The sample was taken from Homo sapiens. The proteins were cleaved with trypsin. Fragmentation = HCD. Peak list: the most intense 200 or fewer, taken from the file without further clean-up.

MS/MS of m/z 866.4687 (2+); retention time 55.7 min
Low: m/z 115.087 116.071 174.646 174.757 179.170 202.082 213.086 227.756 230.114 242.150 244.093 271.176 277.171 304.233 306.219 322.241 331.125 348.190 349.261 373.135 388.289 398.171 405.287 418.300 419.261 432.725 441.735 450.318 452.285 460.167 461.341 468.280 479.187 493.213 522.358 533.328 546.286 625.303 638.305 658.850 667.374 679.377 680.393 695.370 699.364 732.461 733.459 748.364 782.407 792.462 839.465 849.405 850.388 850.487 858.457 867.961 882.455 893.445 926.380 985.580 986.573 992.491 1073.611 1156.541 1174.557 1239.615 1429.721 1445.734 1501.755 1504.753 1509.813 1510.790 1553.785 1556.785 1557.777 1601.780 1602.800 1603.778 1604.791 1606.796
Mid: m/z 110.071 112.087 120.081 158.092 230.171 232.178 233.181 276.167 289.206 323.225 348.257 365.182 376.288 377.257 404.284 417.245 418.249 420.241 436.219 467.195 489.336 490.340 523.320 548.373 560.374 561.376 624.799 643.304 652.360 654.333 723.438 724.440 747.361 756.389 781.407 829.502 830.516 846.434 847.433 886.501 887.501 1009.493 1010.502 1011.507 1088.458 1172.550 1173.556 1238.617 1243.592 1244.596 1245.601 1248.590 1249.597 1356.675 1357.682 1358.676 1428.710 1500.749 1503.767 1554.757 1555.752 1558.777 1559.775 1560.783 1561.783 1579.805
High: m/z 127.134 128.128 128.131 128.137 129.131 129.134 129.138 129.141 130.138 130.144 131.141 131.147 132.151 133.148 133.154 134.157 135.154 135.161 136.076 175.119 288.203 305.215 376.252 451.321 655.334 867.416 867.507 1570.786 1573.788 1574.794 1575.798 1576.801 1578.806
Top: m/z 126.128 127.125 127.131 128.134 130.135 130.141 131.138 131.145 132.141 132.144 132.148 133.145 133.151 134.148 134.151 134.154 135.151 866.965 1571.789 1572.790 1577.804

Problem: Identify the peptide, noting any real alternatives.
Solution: [TMTpro]-AIAYYVSNEELR
Match confidence: high, 99%

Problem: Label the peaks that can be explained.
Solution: 112.087 -> imm. R-NH3, 126.128 -> reporter ion, 127.125 -> reporter ion, 127.131 -> reporter ion, 127.134 -> reporter ion, 128.128 -> reporter ion, 128.131 -> reporter ion, 128.134 -> reporter ion, 128.137 -> reporter ion, 129.131 -> reporter ion, 129.134 -> reporter ion, 129.138 -> reporter ion, 129.141 -> reporter ion, 130.135 -> reporter ion, 130.138 -> reporter ion, 130.141 -> reporter ion, 130.144 -> reporter ion, 131.138 -> reporter ion, 131.141 -> reporter ion, 131.145 -> reporter ion, 131.147 -> reporter ion, 132.141 -> reporter ion, 132.144 -> reporter ion, 132.148 -> reporter ion, 132.151 -> reporter ion, 133.145 -> reporter ion, 133.148 -> reporter ion, 133.151 -> reporter ion, 133.154 -> reporter ion, 134.148 -> reporter ion, 134.151 -> reporter ion, 134.154 -> reporter ion, 134.157 -> reporter ion, 135.151 -> reporter ion, 135.154 -> reporter ion, 135.161 -> reporter ion, 136.076 -> imm. Y, 158.092 -> y1-NH3, 175.119 -> y1, 271.176 -> y2-NH3, 288.203 -> y2, 289.206 -> y2 isotope, 305.215 -> cleaved tag, 306.219 -> cleaved tag isotope, 331.125 -> int SNE, 348.190 -> int IAY, 348.257 -> a1, 349.261 -> a1 isotope, 365.182 -> y6-H2O++, 373.135 -> int NEE, 376.252 -> b1, 377.257 -> b1 isotope, 398.171 -> int AYY, 417.245 -> y3, 460.167 -> int SNEE, 461.341 -> a2, 489.336 -> b2, 490.340 -> b2 isotope, 546.286 -> y4, 560.374 -> b3, 561.376 -> b3 isotope, 643.304 -> y5-NH3, 723.438 -> b4, 724.440 -> b4 isotope, 747.361 -> y6, 748.364 -> y6 isotope, 846.434 -> y7, 886.501 -> b5, 985.580 -> b6, 1009.493 -> y8, 1172.550 -> y9, 1243.592 -> y10, 1356.675 -> y11

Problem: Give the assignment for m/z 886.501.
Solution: m/z 886.501, ion b5, the first 5 residues (AIAYY), charge 1+.

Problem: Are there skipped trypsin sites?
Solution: None present.

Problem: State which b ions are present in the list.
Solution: b1, b2, b3, b4, b5 and b6.